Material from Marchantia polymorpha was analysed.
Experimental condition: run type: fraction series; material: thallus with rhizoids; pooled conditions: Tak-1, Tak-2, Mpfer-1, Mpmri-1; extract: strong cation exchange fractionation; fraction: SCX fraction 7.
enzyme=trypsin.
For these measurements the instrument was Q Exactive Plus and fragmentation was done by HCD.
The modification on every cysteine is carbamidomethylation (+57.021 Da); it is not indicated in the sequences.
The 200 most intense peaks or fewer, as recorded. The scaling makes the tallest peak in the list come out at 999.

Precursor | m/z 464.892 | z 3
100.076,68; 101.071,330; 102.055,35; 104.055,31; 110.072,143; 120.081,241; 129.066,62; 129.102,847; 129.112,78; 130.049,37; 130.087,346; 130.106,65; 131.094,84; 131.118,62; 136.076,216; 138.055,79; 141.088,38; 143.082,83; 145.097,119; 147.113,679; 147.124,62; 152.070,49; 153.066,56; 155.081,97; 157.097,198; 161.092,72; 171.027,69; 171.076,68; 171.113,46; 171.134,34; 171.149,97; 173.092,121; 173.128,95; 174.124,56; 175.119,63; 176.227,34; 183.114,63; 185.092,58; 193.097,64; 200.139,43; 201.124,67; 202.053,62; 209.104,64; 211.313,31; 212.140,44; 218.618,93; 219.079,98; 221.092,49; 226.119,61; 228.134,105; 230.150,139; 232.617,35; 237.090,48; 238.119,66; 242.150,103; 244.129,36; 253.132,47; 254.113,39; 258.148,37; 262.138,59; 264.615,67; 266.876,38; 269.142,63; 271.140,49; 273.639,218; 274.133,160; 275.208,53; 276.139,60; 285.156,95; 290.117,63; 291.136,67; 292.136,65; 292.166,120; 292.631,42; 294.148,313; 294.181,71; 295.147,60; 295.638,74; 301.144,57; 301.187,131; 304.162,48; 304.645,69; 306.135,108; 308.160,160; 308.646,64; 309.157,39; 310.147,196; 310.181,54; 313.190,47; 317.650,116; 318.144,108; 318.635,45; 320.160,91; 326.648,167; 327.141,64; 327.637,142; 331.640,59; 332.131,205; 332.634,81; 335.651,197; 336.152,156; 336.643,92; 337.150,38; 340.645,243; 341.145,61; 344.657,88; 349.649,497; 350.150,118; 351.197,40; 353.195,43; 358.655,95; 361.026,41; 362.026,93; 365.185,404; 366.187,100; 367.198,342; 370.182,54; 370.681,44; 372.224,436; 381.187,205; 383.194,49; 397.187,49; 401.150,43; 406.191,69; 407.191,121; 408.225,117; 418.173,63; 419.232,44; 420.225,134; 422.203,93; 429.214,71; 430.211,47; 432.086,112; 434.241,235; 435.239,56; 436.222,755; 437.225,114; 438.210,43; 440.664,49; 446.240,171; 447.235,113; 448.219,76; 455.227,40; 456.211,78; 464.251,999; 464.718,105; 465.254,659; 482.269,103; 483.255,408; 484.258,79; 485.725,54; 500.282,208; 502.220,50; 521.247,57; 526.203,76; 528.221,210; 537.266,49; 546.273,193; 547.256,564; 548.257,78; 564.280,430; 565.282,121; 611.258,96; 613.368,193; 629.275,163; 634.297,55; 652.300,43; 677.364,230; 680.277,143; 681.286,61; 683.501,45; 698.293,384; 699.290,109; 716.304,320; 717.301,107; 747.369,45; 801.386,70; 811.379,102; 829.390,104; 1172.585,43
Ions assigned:
* 147.113 = y_1 +K
* 294.148 = y_2 +M(+15.99)
* 365.185 = y_3 +A
* 436.222 = y_4 +A
* 218.618 = y_4 2+
* 564.280 = y_5 +Q
* 677.364 = y_6 +L
* 173.092 = b_2 +TA
* 310.147 = b_3 +H
* 381.187 = b_4 +A
* 528.221 = b_5 +M(+15.99)
* 264.615 = b_5 2+
* 629.275 = b_6 +T
* 716.304 = b_7 +S
* 358.655 = b_7 2+
* 829.390 = b_8 +L
* 129.102 = y_1-H2O
* 130.087 = y_1-NH3
* 230.150 = y_2-CH4SO
* 276.139 = y_2-H2O
* 301.187 = y_3-CH4SO
* 372.224 = y_4-CH4SO
* 500.282 = y_5-CH4SO
* 547.256 = y_5-NH3
* 274.133 = y_5-NH3 2+
* 613.368 = y_6-CH4SO
* 747.369 = y_7-NH3
* 155.081 = b_2-H2O
* 611.258 = b_6-H2O
* 306.135 = b_6-H2O 2+
* 652.300 = b_7-CH4SO
* 698.293 = b_7-H2O
* 349.649 = b_7-H2O 2+
* 811.379 = b_8-H2O
* 406.191 = b_8-H2O 2+
* 145.097 = a_2
* 353.195 = a_4
* 801.386 = a_8
* 143.082 = internal-AA
* 173.128 = internal-SL-CO
* 183.114 = internal-SL-H2O
* 201.124 = internal-SL
* 209.104 = internal-AH
* 219.079 = internal-AM(+15.99)
* 242.150 = internal-LQ
* 271.140 = internal-QAA
* 290.117 = internal-AAM(+15.99)
* 418.173 = internal-QAAM(+15.99)
* 101.071 = immonium Q
* 104.055 = immonium M
* 110.072 = immonium H
* 350.150 = b_7-H2O 2+ iso1
* 366.187 = y_3 iso1
* 437.225 = y_4 iso1
* 548.257 = y_5-NH3 iso1
* 565.282 = y_5 iso1
* 699.290 = b_7-H2O iso1
* 717.301 = b_7 iso1
Hits: {"TAHAM(+15.99)TSLQAAM(+15.99)K": "99%"}
Calculated monoisotopic mass: 1391.6537 Da; Bond coverage: 11 of 12; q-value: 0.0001; Source protein: Peptidase M1 leukotriene A4 hydrolase/aminopeptidase C-terminal domain-containing protein (AXG93_3102s1340, A0A176W8A8); Taxon: Marchantia polymorpha; Residues whose order the peaks leave open: T1-A2